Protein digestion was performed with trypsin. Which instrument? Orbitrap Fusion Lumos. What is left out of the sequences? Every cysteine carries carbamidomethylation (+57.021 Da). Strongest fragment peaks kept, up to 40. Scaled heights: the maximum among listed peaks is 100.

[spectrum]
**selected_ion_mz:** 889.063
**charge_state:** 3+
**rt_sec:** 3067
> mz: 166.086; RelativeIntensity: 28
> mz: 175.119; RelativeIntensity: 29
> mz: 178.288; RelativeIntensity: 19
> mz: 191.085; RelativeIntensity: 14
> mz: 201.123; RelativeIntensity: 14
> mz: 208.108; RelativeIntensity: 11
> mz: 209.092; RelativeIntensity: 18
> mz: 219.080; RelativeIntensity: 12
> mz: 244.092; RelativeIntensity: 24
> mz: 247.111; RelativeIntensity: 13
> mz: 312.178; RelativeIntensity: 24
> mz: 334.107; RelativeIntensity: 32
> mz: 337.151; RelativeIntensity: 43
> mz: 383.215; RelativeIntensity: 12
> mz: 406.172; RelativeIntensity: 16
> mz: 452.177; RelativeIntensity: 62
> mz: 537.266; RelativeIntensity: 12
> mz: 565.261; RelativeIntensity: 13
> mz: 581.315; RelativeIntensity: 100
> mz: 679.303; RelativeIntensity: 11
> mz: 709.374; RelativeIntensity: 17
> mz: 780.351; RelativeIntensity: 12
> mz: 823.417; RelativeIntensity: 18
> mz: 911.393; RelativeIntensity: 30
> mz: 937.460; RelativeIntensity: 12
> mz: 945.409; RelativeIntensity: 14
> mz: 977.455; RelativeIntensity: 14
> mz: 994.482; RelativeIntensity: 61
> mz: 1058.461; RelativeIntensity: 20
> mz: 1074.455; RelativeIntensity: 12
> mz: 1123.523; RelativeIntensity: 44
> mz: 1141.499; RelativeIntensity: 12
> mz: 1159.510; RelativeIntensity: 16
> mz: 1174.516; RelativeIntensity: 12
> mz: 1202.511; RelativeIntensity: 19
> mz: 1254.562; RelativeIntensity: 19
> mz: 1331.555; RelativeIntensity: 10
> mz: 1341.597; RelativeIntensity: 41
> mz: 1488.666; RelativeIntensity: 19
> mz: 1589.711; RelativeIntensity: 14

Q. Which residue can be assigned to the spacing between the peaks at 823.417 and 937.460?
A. gap=114.043; residue=asparagine (N); residue mass=114.043

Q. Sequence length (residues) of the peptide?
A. Length: 23 residues.

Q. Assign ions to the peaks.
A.
  175.119 y1 +R
  312.178 y2 +H
  383.215 y3 +A
  581.315 y5 +PT
  709.374 y6 +Q
  823.417 y7 +N
  937.460 y8 +N
  994.482 y9 +G
  1123.523 y10 +E
  1254.562 y11 +M
  1341.597 y12 +S
  1488.666 y13 +F
  1589.711 y14 +T
  977.455 y9-NH3
  208.108 b2-H2O
  209.092 b2-NH3
  337.151 b3-NH3
  452.177 b4-NH3
  565.261 b5-NH3
  679.303 b6-H2O
  780.351 b7-H2O
  911.393 b8-H2O
  1058.461 b9-H2O
  1159.510 b10-H2O
  191.085 internal SM-CO
  219.080 internal SM
  244.092 internal QD

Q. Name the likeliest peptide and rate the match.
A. QPQDIDTMFTFSMEGNNQPTAHR, probability 99%

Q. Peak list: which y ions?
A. y1, y2, y3, y5, y6, y7, y8, y9, y10, y11, y12, y13 and y14.

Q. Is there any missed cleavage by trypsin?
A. No site was missed.

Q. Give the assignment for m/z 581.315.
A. The signal at m/z 581.315 corresponds to y5, namely the last 5 residues (PTAHR), charge 1+.

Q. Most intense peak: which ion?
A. The ion observed at m/z 581.315 is y5. It represents the last 5 residues (PTAHR), charge 1+.